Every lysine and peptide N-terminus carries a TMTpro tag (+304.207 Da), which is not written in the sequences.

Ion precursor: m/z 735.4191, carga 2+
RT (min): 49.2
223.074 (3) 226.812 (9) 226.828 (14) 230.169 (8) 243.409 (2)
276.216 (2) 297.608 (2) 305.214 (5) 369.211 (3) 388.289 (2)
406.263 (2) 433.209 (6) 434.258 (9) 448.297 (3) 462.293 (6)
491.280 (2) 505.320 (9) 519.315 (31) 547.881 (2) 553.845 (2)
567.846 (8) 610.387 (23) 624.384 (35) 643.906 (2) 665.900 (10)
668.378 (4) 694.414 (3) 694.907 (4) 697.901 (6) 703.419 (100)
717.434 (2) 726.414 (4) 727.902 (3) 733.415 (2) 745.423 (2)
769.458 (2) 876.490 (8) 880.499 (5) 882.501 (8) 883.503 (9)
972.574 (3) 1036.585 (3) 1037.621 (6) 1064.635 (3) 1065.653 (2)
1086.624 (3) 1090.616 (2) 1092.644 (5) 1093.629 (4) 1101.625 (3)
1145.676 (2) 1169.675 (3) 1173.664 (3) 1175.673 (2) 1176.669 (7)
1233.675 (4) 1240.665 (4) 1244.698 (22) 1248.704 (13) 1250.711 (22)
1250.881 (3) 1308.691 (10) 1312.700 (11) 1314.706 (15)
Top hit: EGKNPLM[Oxidation]G
Certainty: 0.95
Other candidates: none
Elemental formula: C51[13C]14H110N12[15N]4O19S | Monoisotopic mass: 1468.8205 Da | Precursor mass error: +2.1 ppm | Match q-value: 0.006 | Residues whose order the peaks leave open: K3-N4
Explained peaks:
223.074 → y2 +M[Oxidation]G
433.209 → y4 +PL
1036.585 → y7 +GKN
434.258 → b1 +E
491.280 → b2 +G
1037.621 → b4 +KN
519.315 → b4++
567.846 → b5++ +P
624.384 → b6++ +L
697.901 → b7++ +M[Oxidation]
369.211 → y4-CH4SO
972.574 → y7-CH4SO
406.263 → a1
703.419 → p-CH4SO++
726.414 → p-H2O++
305.214 → tag ion

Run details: Proteins were subjected to digestion with trypsin. Recorded on Orbitrap Fusion Lumos.